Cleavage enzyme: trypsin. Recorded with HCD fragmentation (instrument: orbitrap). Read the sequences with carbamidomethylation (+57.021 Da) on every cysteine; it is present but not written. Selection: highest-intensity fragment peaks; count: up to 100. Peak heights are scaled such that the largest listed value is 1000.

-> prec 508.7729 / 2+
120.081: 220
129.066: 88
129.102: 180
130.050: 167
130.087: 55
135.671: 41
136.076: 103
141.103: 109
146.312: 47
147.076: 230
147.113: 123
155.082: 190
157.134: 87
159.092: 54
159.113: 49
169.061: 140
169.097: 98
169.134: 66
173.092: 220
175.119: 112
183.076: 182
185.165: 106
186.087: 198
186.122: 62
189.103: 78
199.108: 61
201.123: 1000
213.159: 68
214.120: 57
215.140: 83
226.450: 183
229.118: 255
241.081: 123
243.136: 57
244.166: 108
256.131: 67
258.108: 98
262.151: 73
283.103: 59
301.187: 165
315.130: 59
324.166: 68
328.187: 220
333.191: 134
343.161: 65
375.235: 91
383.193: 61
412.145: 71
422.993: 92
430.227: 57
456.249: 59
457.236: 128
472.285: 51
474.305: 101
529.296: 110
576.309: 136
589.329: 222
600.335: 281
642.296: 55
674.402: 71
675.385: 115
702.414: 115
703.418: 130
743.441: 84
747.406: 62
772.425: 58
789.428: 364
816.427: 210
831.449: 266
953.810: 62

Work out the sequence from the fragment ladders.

From precursor m/z 508.7729 and charge 2+, the neutral mass comes to 1015.531 Da.

Start at 19.018 (water plus a proton) and follow the y series from the C-terminus:
y1 175.119: +156.101 = R
y2 262.151: +87.032 = S
y3 375.235: +113.084 = L/I
y4 474.305: +99.070 = V
y5 589.329: +115.024 = D
y6 702.414: +113.085 = L/I
y7 831.449: +129.035 = E
MH+ exceeds the last y ion by 185.09, corresponding to tentatively A + N, or G + Q, order unknown

b-ion ladder, read starting at the N-terminus, from a single proton (1.007):
b2 186.087: +185.080 = tentatively A + N, or G + Q, order unknown
b3 315.130: +129.043 = E

Putting the steps together: [185.080 Da]ELDVLSR. This is not a full sequence. Leu and Ile weigh the same, so both are written L.

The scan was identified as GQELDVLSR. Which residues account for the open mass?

Gap 185.080 -> GQ (185.080)
The peptide's calculated mass is 1015.530 Da.

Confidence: high
Fragment matches: {"169.061": "b(2)-17", "175.119": "y(1)", "186.087": "b(2)", "262.151": "y(2)", "315.130": "b(3)", "375.235": "y(3)", "474.305": "y(4)", "589.329": "y(5)", "702.414": "y(6)", "831.449": "y(7)"}